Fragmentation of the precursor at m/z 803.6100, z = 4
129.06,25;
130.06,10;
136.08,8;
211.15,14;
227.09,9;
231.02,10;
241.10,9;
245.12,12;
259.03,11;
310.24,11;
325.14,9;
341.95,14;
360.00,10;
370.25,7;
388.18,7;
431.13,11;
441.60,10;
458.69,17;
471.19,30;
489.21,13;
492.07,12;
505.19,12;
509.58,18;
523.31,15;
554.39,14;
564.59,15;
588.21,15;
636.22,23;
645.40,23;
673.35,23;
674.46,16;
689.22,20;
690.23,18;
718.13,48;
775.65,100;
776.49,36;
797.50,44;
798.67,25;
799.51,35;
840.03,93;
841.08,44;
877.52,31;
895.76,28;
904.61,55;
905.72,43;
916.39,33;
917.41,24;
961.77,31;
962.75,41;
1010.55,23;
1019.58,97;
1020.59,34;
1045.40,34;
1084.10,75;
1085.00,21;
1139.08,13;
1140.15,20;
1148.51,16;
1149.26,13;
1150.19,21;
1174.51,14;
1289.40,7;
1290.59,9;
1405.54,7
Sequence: KSGPTSDNEEEDDEEDGSYLHPSLFASKK - 99%
Formula: C135H203N35O56
Monoisotopic mass: 3210.4113 Da
Precursor error: -0.1 ppm
Share of listed intensity explained: 56%
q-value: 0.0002
Precursor neutral mass: 3210.411 Da
Stretches of unproven order: K1-P4, S6-D7, N8-E9, G17-S18, L20-H21, P22-K29
Annotation: 129.06 (y1-H2O) | 136.08 (immonium Y) | 245.12 (a3) | 370.25 (b4) | 458.69 (b9^2+) | 471.19 (b5) | 523.31 (b10^2+) | 564.59 (y10^2+) | 588.21 (b11^2+) | 645.40 (b12^2+ or a7) | 673.35 (b7) | 718.13 (y13^2+) | 775.65 (y14^2+) | 840.03 (y15^2+) | 877.52 (y8) | 904.61 (y16^2+) | 916.39 (b9) | 917.41 (b9 iso1) | 961.77 (b18^2+ or y17^2+) | 1010.55 (y18-H2O^2+) | 1019.58 (y18^2+) | 1045.40 (b10) | 1084.10 (y19^2+) | 1148.51 (y20^2+) | 1174.51 (b11) | 1289.40 (b12) | 1290.59 (y11)

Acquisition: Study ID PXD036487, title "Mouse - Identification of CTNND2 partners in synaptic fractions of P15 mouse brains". Sample species: Mus musculus. The study seeks binding partners of the synaptic protein CTNND2 (delta-catenin) in developing synapses. Synaptic membrane fractions from postnatal day 15 mouse brains were immunoprecipitated with an anti-CTNND2 antibody or control rabbit IgG, and the bound proteins were identified by LC-MS/MS. Conditions of this sample: strain: Swiss; material: brain synaptic membrane fraction; time: postnatal day 15. The digesting enzyme was trypsin. Instrument = Orbitrap Fusion; fragmentation = HCD. Fragment m/z values are accurate only to about 0.5.